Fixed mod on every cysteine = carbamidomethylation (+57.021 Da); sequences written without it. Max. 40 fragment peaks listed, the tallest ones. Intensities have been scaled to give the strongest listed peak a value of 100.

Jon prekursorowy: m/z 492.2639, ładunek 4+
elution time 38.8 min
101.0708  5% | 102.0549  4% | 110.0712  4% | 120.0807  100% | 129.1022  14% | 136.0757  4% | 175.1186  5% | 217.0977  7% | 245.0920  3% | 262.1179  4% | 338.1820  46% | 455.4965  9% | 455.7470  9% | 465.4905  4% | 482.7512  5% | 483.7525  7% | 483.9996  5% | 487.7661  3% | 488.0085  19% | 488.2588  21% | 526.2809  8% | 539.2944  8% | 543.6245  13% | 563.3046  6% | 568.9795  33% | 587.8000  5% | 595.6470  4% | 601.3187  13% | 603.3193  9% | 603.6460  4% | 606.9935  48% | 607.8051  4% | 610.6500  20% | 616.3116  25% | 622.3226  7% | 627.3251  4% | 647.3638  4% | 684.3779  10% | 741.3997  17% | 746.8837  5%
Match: FNKRSQQLQNLRDYR, probability 0.99
Modifications: none | Chemical formula: C84H136N30O25 | Precursor error: -1.4 ppm | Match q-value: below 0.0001 | Observed mass: 1965.026 Da
Assigned peaks: imm. Q = 101.0708, imm. F = 120.0807, imm. Y = 136.0757, y1 = 175.1186, b2-17 = 245.0920, b2 = 262.1179, y2 = 338.1820, y14^4 = 455.4965, y14^4 isotope = 455.7470, y7^2 = 482.7512, precursor-18^4 = 487.7661, precursor-17^4 = 488.0085, precursor-17^4 isotope = 488.2588, y12^3 = 526.2809, y8^2 = 539.2944, b13^3 = 543.6245, y13^3 = 568.9795, y9^2 = 603.3193, y14^3 = 606.9935

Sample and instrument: Sample conditions: material: tempeh; extract: SDS lysate, S-Trap tryptic peptides. The proteins had been digested by trypsin. Acquisition: HCD on Orbitrap Exploris 480.